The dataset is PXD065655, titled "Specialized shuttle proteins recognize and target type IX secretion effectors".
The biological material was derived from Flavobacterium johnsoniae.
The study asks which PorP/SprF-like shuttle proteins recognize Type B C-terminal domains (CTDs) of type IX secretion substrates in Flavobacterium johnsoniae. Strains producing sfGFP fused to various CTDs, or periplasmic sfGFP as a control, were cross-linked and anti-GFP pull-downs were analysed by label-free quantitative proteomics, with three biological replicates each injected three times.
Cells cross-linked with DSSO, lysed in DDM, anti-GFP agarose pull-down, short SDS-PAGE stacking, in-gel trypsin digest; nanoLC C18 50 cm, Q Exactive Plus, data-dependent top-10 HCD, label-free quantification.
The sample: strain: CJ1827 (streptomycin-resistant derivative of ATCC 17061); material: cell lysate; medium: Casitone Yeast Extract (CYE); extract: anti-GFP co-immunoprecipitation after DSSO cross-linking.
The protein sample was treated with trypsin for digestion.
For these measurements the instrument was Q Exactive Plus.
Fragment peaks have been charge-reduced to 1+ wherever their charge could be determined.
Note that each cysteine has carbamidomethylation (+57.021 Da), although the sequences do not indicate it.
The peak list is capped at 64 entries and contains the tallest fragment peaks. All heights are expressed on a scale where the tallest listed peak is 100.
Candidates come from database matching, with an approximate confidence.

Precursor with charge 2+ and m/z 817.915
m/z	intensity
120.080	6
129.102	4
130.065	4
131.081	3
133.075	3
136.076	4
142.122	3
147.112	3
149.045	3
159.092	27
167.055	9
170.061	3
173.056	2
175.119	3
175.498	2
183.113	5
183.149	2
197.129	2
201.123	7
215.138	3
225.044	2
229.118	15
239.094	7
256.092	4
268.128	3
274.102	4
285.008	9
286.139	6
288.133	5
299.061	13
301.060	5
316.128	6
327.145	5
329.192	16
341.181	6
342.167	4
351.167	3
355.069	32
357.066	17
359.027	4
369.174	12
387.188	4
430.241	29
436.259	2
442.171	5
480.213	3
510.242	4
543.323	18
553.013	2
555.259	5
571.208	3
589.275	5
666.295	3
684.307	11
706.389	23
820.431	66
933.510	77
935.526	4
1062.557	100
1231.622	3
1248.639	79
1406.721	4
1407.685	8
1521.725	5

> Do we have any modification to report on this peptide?
No modifications to list.

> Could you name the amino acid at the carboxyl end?
R, arginine.

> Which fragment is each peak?
175.119,y1 +R
329.192,y3 +GP
430.241,y4 +T
543.323,y5 +I
706.389,y6 +Y
820.431,y7 +N
933.510,y8 +L
1062.557,y9 +E
1248.639,y10 +W
1406.721,y12 +GT
1521.725,y13 +D
229.118,b2 +LD
286.139,b3 +G
387.188,b4 +T
1231.622,y10-NH3
268.128,b3-H2O
369.174,b4-H2O
555.259,b5-H2O
684.307,b6-H2O
201.123,a2
173.056,DG internal
197.129,IT-H2O internal
215.138,IT internal
256.092,DGT-H2O internal
274.102,DGT internal
288.133,TW internal
316.128,WE internal
136.076,imm(Y)
159.092,imm(W)

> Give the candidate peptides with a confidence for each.
LDGTWELNYITGPR
P(correct): 0.99

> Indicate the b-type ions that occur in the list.
b2, b3 and b4.